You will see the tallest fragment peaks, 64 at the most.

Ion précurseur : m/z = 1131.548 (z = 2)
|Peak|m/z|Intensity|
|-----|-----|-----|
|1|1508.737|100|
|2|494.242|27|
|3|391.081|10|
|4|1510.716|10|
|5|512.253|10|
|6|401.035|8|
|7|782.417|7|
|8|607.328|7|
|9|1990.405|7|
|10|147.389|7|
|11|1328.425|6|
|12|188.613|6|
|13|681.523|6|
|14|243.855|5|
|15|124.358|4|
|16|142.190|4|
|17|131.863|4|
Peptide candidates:
* [Gln->pyro-Glu]-QIWTLEPASGNANDSMIYLR (60%)
Annotated peaks:
mz,ion
494.242,b4-H2O+
512.253,b4+
607.328,b5-H2O+
782.417,y6+
1508.737,y14+

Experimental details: Species listed for the study: Spodoptera frugiperda and Trichoplusia ni. Sample details: strain: High Five; material: cells; extract: tryptic peptides, high pH reversed-phase prefractionated; method: MaxQuant Andromeda peak list, HCD FTMS. Protease: trypsin. The peak lists were processed by MaxQuant, which moves fragments of known charge to their 1+ m/z.